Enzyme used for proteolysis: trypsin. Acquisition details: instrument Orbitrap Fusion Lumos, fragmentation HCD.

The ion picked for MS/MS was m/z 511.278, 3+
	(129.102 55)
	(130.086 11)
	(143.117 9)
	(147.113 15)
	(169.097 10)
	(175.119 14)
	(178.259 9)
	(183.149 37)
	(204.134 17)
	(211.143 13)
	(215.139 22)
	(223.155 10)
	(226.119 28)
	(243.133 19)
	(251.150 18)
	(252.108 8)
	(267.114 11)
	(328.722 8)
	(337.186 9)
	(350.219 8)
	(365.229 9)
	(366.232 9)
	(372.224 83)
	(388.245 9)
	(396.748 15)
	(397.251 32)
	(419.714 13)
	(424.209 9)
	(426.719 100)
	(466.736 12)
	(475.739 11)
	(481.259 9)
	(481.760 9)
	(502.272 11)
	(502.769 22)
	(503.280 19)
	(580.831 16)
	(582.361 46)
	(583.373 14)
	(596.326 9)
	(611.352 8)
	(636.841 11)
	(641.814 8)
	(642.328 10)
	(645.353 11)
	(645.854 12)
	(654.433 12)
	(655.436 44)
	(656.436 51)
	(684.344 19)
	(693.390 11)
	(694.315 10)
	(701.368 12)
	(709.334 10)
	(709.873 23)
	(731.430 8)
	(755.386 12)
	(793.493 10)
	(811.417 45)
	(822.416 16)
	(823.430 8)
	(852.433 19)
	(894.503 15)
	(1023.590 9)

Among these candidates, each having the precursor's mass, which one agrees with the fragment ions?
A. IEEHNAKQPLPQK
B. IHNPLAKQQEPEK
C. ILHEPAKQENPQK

Candidate A. b and y ions that find a matching peak: 11 for A, 3 for B and 3 for C.

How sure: 99%
Identified fragments:
- 147.113: y1+
- 372.224: y3+
- 582.361: y5+
- 1023.590: y9+
- 580.831: y10++
- 645.353: y11++
- 709.873: y12++
- 243.133: b2+
- 694.315: b6+
- 822.416: b7+
- 475.739: b8++
- 129.102: y1-H2O+
- 130.086: y1-NH3+
- 693.390: y6-NH3+
- 636.841: y11-NH3++
- 466.736: b8-H2O++
- 215.139: a2+
- 645.854: y11++ isotope